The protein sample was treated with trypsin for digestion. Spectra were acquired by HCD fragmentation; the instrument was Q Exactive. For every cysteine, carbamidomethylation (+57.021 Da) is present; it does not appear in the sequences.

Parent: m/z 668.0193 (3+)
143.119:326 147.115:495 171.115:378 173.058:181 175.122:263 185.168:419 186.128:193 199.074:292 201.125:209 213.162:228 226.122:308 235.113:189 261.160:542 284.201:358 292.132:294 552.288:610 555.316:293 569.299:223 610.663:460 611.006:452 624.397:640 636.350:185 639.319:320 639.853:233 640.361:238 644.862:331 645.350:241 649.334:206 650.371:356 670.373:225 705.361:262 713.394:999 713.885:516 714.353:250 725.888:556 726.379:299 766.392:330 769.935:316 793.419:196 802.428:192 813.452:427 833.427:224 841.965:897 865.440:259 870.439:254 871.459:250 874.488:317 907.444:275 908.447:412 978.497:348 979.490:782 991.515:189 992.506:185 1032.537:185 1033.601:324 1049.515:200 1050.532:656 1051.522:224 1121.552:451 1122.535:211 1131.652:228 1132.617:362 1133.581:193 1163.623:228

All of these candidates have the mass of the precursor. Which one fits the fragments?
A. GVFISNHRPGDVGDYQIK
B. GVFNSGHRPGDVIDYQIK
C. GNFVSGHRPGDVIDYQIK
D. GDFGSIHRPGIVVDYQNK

Answer: D

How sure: 99%
Assignments: y1 147.115 | b2 173.058 | y2 261.160 | a3 292.132 | y4 552.288 | b11++ 569.299 | y11-NH3++ 636.350 | y11++ 644.862 | y12++ 713.394 | b14++ 725.888 | y6 766.392 | y13++ 769.935 | y14++ 813.452 | y15++ 841.965 | b8 870.439 | b16++ 871.459 | y10 1132.617